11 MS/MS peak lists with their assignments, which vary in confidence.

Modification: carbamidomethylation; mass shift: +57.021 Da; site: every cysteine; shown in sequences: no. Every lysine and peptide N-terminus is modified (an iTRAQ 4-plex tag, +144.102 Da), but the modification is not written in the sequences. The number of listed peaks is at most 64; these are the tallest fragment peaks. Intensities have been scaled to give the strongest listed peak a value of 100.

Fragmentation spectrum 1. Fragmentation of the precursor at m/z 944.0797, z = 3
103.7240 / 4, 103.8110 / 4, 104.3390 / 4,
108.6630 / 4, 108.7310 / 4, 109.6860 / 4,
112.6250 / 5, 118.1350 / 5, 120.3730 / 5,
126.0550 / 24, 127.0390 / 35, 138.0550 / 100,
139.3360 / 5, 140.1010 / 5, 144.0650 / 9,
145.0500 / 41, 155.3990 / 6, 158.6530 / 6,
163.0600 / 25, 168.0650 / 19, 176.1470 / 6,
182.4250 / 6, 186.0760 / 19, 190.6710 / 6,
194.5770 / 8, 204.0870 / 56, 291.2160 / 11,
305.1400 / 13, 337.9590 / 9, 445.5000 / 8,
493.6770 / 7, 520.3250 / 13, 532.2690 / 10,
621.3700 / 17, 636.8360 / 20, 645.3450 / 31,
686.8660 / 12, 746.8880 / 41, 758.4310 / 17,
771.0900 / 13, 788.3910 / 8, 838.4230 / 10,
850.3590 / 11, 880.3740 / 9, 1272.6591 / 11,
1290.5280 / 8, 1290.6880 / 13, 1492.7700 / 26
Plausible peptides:
* CLN[+1540.5285]HTTQK (high, 90%)
Peak assignments:
* 138.0550 = oxonium HexNAc fragment
* 144.0650 = oxonium HexNAc fragment
* 168.0650 = oxonium HexNAc-2H2O
* 186.0760 = oxonium HexNAc-H2O
* 204.0870 = oxonium HexNAc
* 291.2160 = y1
* 305.1400 = b1
* 520.3250 = y3
* 532.2690 = b3
* 621.3700 = y4
* 645.3450 = Y0²⁺
* 746.8880 = Y1²⁺
* 758.4310 = y5
* 1492.7700 = Y1

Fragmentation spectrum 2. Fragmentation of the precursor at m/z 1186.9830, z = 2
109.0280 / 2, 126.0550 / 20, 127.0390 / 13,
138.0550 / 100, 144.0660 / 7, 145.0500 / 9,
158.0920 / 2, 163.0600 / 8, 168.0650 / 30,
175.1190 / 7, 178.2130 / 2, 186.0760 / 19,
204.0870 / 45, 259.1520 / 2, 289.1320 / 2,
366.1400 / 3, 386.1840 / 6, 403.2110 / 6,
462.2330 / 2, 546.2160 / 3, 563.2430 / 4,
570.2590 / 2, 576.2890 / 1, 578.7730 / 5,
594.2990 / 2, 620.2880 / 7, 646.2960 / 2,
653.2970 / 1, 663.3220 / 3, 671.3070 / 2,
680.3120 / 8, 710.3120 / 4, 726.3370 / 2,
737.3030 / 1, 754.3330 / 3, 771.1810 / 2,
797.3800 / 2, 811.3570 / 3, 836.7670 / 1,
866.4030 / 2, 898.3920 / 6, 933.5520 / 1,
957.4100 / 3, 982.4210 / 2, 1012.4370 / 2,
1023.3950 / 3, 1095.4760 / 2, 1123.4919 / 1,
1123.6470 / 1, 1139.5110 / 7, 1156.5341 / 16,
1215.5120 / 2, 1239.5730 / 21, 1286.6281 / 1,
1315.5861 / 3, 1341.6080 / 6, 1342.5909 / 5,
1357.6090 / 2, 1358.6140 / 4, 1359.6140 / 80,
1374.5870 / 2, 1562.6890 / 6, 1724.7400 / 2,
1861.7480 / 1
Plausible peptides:
* N[+1216.4229]STFCPMR (high, 90%)
Peak assignments:
* 138.0550 = oxonium HexNAc fragment
* 144.0660 = oxonium HexNAc fragment
* 158.0920 = y1-NH3
* 168.0650 = oxonium HexNAc-2H2O
* 175.1190 = y1
* 186.0760 = oxonium HexNAc-H2O
* 204.0870 = oxonium HexNAc
* 259.1520 = b1
* 289.1320 = y2-NH3
* 366.1400 = oxonium HexHexNAc
* 386.1840 = y3-NH3
* 403.2110 = y3
* 546.2160 = y4-NH3
* 563.2430 = y4
* 576.2890 = b4-H2O
* 578.7730 = Y0²⁺
* 594.2990 = b4
* 680.3120 = Y1²⁺
* 710.3120 = y5
* 726.3370 = a5
* 737.3030 = b5-NH3
* 754.3330 = b5
* 811.3570 = y6
* 898.3920 = y7
* 982.4210 = b7
* 1156.5341 = Y0
* 1359.6140 = Y1
* 1562.6890 = Y2
* 1724.7400 = Y3

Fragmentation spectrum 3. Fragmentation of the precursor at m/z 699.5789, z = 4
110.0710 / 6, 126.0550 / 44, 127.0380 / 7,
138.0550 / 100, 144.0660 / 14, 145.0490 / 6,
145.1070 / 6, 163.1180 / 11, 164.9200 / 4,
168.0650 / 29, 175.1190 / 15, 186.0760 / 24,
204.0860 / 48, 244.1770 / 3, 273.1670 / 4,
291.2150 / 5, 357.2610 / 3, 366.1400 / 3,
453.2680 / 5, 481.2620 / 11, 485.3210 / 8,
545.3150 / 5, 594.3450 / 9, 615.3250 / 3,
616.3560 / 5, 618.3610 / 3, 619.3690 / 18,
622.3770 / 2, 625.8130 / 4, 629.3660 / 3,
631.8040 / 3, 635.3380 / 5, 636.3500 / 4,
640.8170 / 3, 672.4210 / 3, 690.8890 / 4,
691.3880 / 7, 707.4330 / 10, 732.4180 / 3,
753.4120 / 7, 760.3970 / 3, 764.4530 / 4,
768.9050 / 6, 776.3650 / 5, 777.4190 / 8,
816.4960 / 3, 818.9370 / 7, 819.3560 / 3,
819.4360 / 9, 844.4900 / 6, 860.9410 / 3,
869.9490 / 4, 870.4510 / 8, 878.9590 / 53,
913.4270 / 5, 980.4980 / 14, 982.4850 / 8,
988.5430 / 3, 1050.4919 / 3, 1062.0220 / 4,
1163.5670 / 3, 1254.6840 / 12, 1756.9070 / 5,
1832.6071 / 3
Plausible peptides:
* QAHILHHHFNR, glycosylated (about 1241 Da of glycan, composition uncertain) (high, 90%)
Peak assignments:
* 110.0710 = imm(H)
* 138.0550 = oxonium HexNAc fragment
* 144.0660 = oxonium HexNAc fragment
* 168.0650 = oxonium HexNAc-2H2O
* 175.1190 = y1
* 186.0760 = oxonium HexNAc-H2O
* 204.0860 = oxonium HexNAc
* 273.1670 = b1
* 366.1400 = oxonium HexHexNAc
* 453.2680 = a3
* 481.2620 = b3
* 594.3450 = b4
* 707.4330 = b5
* 777.4190 = Y0²⁺
* 816.4960 = a6
* 844.4900 = b6
* 878.9590 = Y1²⁺
* 980.4980 = Y2²⁺
* 1756.9070 = Y1

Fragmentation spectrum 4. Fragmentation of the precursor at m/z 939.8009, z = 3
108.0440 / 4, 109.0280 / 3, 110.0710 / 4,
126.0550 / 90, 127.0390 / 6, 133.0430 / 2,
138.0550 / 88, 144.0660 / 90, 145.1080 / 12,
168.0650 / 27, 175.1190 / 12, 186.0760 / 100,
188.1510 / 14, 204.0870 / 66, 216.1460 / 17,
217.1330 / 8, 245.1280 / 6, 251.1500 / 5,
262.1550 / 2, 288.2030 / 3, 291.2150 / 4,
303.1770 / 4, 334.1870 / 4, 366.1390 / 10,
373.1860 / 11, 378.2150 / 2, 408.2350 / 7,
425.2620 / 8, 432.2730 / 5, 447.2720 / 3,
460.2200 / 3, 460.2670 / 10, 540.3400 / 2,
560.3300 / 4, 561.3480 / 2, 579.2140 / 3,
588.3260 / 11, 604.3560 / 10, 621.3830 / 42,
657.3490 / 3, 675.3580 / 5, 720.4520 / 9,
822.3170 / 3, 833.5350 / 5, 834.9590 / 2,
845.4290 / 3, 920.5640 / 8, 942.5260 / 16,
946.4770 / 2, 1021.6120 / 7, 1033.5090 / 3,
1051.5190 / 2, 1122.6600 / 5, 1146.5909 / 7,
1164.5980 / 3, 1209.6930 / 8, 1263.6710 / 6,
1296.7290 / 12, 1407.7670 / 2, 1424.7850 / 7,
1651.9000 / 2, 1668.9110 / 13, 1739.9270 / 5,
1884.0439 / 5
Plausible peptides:
* APFQSSTTSLVPVHLR, carrying O-linked sugar of composition HexNAc3Hex2 (+933.344 Da) at an undetermined site (high, 90%)
Peak assignments:
* 110.0710 = imm(H)
* 138.0550 = oxonium HexNAc fragment
* 144.0660 = oxonium HexNAc fragment
* 145.1080 = cleaved tag
* 168.0650 = oxonium HexNAc-2H2O
* 175.1190 = y1
* 186.0760 = oxonium HexNAc-H2O
* 188.1510 = a1
* 204.0870 = oxonium HexNAc
* 216.1460 = b1
* 217.1330 = int(PF-CO)
* 245.1280 = int(PF)
* 251.1500 = int(HL)
* 288.2030 = y2
* 334.1870 = int(PVH)
* 366.1390 = oxonium HexHexNAc
* 373.1860 = int(PFQ)
* 408.2350 = y3-NH3
* 425.2620 = y3
* 432.2730 = a3
* 447.2720 = int(PVHL)
* 460.2200 = int(PFQS)
* 460.2670 = b3
* 560.3300 = a4
* 588.3260 = b4
* 604.3560 = y5-NH3
* 621.3830 = y5
* 657.3490 = b5-H2O
* 675.3580 = b5
* 720.4520 = y6
* 833.5350 = y7
* 834.9590 = y15²⁺
* 845.4290 = b7-H2O
* 920.5640 = y8
* 942.5260 = Y0²⁺
* 946.4770 = b8-H2O
* 1021.6120 = y9
* 1033.5090 = b9-H2O
* 1051.5190 = b9
* 1122.6600 = y10
* 1146.5909 = b10-H2O
* 1164.5980 = b10
* 1209.6930 = y11
* 1263.6710 = b11
* 1296.7290 = y12
* 1407.7670 = y13-NH3
* 1424.7850 = y13
* 1668.9110 = y15
* 1884.0439 = Y0

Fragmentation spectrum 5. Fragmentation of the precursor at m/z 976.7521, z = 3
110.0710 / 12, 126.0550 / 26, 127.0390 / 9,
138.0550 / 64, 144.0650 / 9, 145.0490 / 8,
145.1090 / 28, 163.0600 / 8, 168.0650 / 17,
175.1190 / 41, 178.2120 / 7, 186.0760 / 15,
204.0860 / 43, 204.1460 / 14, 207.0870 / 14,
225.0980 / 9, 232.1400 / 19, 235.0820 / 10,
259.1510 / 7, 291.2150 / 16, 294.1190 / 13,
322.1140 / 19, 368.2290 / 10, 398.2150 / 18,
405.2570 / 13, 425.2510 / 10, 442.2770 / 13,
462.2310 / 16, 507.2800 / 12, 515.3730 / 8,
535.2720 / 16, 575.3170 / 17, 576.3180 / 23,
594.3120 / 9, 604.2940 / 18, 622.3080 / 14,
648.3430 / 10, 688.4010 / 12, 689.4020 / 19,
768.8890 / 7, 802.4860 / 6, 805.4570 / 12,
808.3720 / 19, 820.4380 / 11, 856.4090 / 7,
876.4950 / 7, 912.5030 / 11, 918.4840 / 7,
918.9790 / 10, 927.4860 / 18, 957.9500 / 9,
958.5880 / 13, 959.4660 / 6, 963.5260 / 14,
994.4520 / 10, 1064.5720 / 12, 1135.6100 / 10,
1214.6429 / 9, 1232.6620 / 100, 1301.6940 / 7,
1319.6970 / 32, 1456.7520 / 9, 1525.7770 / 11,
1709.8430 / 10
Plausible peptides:
* N[+1216.4229]VSCLWCNENK (high, 90%)
Peak assignments:
* 138.0550 = oxonium HexNAc fragment
* 144.0650 = oxonium HexNAc fragment
* 145.1090 = cleaved tag
* 168.0650 = oxonium HexNAc-2H2O
* 186.0760 = oxonium HexNAc-H2O
* 204.0860 = oxonium HexNAc
* 259.1510 = b1
* 291.2150 = y1
* 405.2570 = y2
* 648.3430 = y4
* 808.3720 = y5
* 856.4090 = Y0²⁺
* 957.9500 = Y1²⁺
* 994.4520 = y6

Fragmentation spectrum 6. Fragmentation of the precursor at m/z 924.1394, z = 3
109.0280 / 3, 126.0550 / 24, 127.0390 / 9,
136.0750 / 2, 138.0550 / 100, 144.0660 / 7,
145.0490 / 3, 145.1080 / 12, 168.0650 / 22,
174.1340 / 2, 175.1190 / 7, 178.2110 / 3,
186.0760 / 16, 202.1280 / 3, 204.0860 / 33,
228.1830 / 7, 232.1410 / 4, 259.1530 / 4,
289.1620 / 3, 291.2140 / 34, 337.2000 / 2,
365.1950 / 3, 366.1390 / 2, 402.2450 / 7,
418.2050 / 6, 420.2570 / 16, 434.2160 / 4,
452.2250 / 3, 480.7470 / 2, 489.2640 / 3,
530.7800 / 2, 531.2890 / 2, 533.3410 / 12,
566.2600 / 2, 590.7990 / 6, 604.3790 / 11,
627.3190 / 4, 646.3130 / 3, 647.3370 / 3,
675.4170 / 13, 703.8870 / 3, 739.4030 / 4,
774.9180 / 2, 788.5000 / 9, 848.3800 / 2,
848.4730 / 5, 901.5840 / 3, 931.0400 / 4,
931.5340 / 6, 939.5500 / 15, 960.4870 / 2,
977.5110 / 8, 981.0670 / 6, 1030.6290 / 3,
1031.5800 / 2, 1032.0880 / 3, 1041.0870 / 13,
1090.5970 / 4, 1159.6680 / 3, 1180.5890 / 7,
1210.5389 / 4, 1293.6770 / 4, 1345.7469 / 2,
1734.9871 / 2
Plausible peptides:
* N[+892.3172]STKEEILAALEK (high, 90%)
Peak assignments:
* 138.0550 = oxonium HexNAc fragment
* 144.0660 = oxonium HexNAc fragment
* 145.1080 = cleaved tag
* 168.0650 = oxonium HexNAc-2H2O
* 186.0760 = oxonium HexNAc-H2O
* 204.0860 = oxonium HexNAc
* 259.1530 = b1
* 291.2140 = y1
* 366.1390 = oxonium HexHexNAc
* 402.2450 = y2-H2O
* 420.2570 = y2
* 480.7470 = b6-NH3²⁺
* 489.2640 = b6²⁺
* 531.2890 = int(KEE)
* 533.3410 = y3
* 604.3790 = y4
* 675.4170 = y5
* 788.5000 = y6
* 848.4730 = b5
* 901.5840 = y7
* 939.5500 = Y0²⁺
* 960.4870 = b6-NH3
* 977.5110 = b6
* 1030.6290 = y8
* 1041.0870 = Y1²⁺
* 1090.5970 = b7
* 1159.6680 = y9
* 1345.7469 = b10

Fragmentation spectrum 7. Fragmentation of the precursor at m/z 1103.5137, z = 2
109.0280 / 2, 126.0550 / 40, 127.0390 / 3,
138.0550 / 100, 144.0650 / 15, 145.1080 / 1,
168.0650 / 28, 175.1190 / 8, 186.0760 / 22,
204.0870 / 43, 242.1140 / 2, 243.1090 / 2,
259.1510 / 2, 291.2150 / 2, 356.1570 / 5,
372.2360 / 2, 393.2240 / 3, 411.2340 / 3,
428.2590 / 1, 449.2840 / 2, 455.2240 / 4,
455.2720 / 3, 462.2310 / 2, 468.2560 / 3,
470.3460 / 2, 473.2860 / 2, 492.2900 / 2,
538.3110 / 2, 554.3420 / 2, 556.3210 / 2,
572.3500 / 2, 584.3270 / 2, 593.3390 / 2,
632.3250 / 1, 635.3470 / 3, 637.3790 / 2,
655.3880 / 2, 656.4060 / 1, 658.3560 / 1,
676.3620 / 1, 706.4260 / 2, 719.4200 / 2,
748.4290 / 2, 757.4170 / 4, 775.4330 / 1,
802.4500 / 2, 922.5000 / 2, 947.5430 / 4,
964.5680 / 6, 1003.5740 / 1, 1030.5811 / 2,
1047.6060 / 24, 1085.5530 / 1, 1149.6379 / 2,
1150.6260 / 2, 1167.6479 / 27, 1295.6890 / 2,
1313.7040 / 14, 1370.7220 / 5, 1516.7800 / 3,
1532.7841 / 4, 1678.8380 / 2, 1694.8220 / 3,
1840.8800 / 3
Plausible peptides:
* N[+1241.4545]ITVFAR (high, 90%)
Peak assignments:
* 138.0550 = oxonium HexNAc fragment
* 144.0650 = oxonium HexNAc fragment
* 145.1080 = cleaved tag
* 168.0650 = oxonium HexNAc-2H2O
* 175.1190 = y1
* 186.0760 = oxonium HexNAc-H2O
* 204.0870 = oxonium HexNAc
* 259.1510 = b1
* 372.2360 = b2
* 393.2240 = y3
* 455.2720 = b3-H2O
* 473.2860 = b3
* 492.2900 = y4
* 554.3420 = b4-H2O
* 572.3500 = b4
* 584.3270 = Y1²⁺
* 593.3390 = y5
* 706.4260 = y6
* 719.4200 = b5
* 964.5680 = Y0
* 1167.6479 = Y1
* 1313.7040 = Y1+Fuc
* 1370.7220 = Y2
* 1516.7800 = Y2+Fuc
* 1532.7841 = Y3
* 1694.8220 = Y4

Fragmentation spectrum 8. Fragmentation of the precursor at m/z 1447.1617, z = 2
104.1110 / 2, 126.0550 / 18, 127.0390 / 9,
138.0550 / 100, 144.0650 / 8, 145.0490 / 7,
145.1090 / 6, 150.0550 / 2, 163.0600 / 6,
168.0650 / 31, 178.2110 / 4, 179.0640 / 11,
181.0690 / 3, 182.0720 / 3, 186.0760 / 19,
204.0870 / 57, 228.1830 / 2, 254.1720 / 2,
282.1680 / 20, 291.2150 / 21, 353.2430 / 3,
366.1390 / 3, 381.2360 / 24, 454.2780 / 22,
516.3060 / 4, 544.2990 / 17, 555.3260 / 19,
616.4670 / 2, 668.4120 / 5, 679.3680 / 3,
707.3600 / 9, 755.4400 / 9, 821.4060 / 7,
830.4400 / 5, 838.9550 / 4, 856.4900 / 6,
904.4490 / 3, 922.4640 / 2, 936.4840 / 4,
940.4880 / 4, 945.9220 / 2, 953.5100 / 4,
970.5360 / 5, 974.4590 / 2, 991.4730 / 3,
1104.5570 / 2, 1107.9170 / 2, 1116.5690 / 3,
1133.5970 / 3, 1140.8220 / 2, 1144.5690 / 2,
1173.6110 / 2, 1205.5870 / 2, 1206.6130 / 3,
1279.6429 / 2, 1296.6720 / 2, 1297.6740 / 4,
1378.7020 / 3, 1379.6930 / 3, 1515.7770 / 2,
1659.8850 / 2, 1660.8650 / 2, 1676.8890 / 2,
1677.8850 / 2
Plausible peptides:
* HVYYN[+1216.4229]TSLTYK (high, 90%)
Peak assignments:
* 138.0550 = oxonium HexNAc fragment
* 144.0650 = oxonium HexNAc fragment
* 145.1090 = cleaved tag
* 168.0650 = oxonium HexNAc-2H2O
* 186.0760 = oxonium HexNAc-H2O
* 204.0870 = oxonium HexNAc
* 254.1720 = a1
* 282.1680 = b1
* 291.2150 = y1
* 353.2430 = a2
* 366.1390 = oxonium HexHexNAc
* 381.2360 = b2
* 454.2780 = y2
* 516.3060 = a3
* 544.2990 = b3
* 555.3260 = y3
* 668.4120 = y4
* 679.3680 = a4
* 707.3600 = b4
* 755.4400 = y5
* 821.4060 = b5
* 838.9550 = Y0²⁺
* 856.4900 = y6
* 904.4490 = b6-H2O
* 922.4640 = b6
* 940.4880 = Y1²⁺
* 953.5100 = y7-NH3
* 970.5360 = y7
* 991.4730 = b7-H2O
* 1104.5570 = b8-H2O
* 1116.5690 = y8-NH3
* 1133.5970 = y8
* 1279.6429 = y9-NH3
* 1296.6720 = y9
* 1378.7020 = y10-NH3
* 1676.8890 = Y0
* 1677.8850 = Y0+i

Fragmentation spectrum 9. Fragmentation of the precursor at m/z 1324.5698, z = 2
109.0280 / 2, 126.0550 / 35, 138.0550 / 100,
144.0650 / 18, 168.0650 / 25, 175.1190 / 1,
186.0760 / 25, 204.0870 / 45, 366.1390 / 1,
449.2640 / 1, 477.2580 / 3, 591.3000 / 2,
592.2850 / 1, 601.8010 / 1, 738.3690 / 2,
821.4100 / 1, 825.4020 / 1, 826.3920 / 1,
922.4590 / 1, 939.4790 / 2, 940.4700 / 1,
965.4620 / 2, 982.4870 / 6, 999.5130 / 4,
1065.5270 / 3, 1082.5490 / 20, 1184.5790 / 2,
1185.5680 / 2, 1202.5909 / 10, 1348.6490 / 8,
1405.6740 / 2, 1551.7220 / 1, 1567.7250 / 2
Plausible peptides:
* FGQN[+1647.6132]FSR isolated at M+1 (high, 90%)
Peak assignments:
* 138.0550 = oxonium HexNAc fragment
* 144.0650 = oxonium HexNAc fragment
* 168.0650 = oxonium HexNAc-2H2O
* 175.1190 = y1
* 186.0760 = oxonium HexNAc-H2O
* 204.0870 = oxonium HexNAc
* 366.1390 = oxonium HexHexNAc
* 449.2640 = a3
* 477.2580 = b3
* 591.3000 = b4
* 601.8010 = Y1²⁺
* 738.3690 = b5
* 825.4020 = b6
* 999.5130 = Y0
* 1202.5909 = Y1
* 1348.6490 = Y1+Fuc
* 1405.6740 = Y2
* 1551.7220 = Y2+Fuc
* 1567.7250 = Y3

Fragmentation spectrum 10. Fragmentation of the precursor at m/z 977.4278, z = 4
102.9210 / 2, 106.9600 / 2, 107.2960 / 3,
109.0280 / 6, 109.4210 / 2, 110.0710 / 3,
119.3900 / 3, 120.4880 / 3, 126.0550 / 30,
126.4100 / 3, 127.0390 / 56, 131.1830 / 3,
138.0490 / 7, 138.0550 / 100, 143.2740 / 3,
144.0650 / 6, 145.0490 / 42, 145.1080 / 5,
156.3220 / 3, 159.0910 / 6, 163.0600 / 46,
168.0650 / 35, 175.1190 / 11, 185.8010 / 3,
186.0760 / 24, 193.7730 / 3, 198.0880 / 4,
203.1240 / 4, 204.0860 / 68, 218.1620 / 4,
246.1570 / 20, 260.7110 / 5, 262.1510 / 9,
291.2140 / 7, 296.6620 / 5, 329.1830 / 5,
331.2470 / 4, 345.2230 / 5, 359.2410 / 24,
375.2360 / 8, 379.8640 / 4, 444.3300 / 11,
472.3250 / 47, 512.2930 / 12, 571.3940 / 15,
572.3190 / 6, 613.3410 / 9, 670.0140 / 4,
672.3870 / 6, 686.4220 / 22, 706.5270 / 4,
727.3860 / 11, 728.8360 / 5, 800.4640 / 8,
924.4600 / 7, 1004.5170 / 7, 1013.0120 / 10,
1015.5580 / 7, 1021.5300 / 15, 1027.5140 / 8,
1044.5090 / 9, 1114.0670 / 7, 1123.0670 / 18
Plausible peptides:
* TILVDNNTWNNTHISR and an N-glycan of composition HexNAc2Hex9 (+1864.634 Da), position not fixed by the fragments (high, 90%)
Peak assignments:
* 110.0710 = imm(H)
* 138.0550 = oxonium HexNAc fragment
* 144.0650 = oxonium HexNAc fragment
* 145.1080 = cleaved tag
* 159.0910 = imm(W)
* 168.0650 = oxonium HexNAc-2H2O
* 175.1190 = y1
* 186.0760 = oxonium HexNAc-H2O
* 204.0860 = oxonium HexNAc
* 218.1620 = a1
* 246.1570 = b1
* 262.1510 = y2
* 331.2470 = a2
* 359.2410 = b2
* 375.2360 = y3
* 444.3300 = a3
* 472.3250 = b3
* 512.2930 = y4
* 571.3940 = b4
* 613.3410 = y5
* 686.4220 = b5
* 727.3860 = y6
* 800.4640 = b6
* 1015.5580 = b8
* 1021.5300 = Y0²⁺
* 1027.5140 = y8
* 1123.0670 = Y1²⁺

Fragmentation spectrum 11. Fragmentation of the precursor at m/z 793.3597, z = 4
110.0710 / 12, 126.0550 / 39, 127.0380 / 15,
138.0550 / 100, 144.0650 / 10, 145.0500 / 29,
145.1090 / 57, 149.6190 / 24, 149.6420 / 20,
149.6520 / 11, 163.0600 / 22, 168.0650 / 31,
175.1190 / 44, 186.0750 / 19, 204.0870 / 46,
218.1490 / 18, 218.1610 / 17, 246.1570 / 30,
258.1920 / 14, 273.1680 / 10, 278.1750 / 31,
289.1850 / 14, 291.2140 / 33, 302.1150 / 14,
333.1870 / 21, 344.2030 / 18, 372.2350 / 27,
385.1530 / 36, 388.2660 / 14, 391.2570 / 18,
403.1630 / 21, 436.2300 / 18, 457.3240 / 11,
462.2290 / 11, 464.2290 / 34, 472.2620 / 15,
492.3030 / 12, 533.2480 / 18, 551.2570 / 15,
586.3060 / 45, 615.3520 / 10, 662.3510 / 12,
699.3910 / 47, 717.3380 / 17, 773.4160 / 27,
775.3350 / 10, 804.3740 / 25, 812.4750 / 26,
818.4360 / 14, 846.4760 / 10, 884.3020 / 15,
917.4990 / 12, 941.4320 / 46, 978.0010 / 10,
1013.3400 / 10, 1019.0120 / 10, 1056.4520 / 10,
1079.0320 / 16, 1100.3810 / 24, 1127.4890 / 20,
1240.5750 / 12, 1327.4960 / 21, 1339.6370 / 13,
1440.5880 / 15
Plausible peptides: none found

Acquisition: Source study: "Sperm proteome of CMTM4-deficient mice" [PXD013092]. Sampled organism(s): Mus musculus. Protein cleavage by trypsin. The spectra were recorded on Q Exactive.